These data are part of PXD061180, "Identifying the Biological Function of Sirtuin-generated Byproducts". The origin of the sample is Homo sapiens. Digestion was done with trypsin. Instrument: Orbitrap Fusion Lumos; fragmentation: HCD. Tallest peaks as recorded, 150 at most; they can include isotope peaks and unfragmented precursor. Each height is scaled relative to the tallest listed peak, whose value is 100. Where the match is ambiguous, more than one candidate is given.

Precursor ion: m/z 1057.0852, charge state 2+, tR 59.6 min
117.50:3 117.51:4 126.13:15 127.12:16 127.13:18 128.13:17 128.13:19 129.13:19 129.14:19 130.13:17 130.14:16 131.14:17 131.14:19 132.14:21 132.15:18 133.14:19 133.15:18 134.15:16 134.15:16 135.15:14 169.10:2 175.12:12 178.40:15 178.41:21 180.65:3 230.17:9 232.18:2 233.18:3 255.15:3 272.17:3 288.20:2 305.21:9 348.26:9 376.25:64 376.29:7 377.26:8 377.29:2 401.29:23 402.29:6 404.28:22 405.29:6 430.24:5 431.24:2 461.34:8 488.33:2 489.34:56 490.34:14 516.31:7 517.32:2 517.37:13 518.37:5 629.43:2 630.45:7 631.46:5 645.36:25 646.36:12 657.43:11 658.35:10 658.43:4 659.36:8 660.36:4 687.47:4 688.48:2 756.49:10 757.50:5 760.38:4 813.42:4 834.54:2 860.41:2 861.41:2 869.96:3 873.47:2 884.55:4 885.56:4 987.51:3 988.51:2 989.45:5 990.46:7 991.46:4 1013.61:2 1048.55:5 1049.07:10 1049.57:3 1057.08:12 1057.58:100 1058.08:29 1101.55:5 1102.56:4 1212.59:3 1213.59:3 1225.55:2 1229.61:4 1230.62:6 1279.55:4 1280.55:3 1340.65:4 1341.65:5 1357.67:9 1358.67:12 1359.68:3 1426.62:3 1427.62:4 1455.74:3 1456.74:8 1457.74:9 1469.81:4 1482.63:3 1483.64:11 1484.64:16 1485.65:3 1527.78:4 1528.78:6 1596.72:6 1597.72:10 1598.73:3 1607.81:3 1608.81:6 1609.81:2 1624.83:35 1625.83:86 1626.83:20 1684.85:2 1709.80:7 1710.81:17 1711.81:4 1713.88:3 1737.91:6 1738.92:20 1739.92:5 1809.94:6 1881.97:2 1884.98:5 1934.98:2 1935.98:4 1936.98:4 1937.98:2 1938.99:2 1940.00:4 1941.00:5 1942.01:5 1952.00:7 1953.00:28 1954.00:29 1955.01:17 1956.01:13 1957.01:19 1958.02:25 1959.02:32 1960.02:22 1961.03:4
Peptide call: [+304.2071]-ALPAVQQNNLDEDLIR (very high, 99%)
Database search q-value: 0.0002 | Source protein: Ubiquitin-like modifier-activating enzyme 1 (UBA1, P22314) | Precursor neutral mass: 2112.156 Da
Interpreted peaks: 175.12 is y1, 288.20 is y2, 401.29 is y3, 516.31 is y4, 645.36 is y5, 760.38 is y6, 873.47 is y7, 987.51 is y8, 1101.55 is y9, 1229.61 is y10, 1357.67 is y11, 1456.74 is y12, 1527.78 is y13, 1624.83 is y14, 1737.91 is y15, 376.25 is b1, 489.34 is b2, 657.43 is b4, 756.49 is b5, 884.55 is b6, 1212.59 is y10-NH3, 1340.65 is y11-NH3, 1607.81 is y14-NH3, 348.26 is a1, 461.34 is a2, 629.43 is a4, 1057.08 is precursor²⁺, 305.21 is cleaved tag, 126.13 is tag reporter, 127.12 is tag reporter, 127.13 is tag reporter, 128.13 is tag reporter, 128.13 is tag reporter, 129.13 is tag reporter, 129.14 is tag reporter, 130.13 is tag reporter, 130.14 is tag reporter, 131.14 is tag reporter, 131.14 is tag reporter, 132.14 is tag reporter, 132.15 is tag reporter, 133.14 is tag reporter, 133.15 is tag reporter, 134.15 is tag reporter, 134.15 is tag reporter, 135.15 is tag reporter, 377.26 is b1 M+1, 402.29 is y3 M+1, 490.34 is b2 M+1, 517.32 is y4 M+1, 646.36 is y5 M+1, 658.43 is b4 M+1, 757.50 is b5 M+1, 885.56 is b6 M+1, 988.51 is y8 M+1, 1102.56 is y9 M+1, 1213.59 is y10-NH3 M+1, 1230.62 is y10 M+1, 1341.65 is y11-NH3 M+1, 1358.67 is y11 M+1, 1359.68 is y11 M+2, 1457.74 is y12 M+1, 1528.78 is y13 M+1
Apparently also in the isolation window: [+304.2071]-VLLGFSSDESDVEASPR, 2+, precursor 1056.55. Ions: 272.17 is y2, 430.24 is y4, 517.37 is b2, 630.45 is b3, 658.35 is y6, 687.47 is b4, 834.54 is b5, 860.41 is y8, 989.45 is y9, 1482.63 is y14, 1937.98 is b16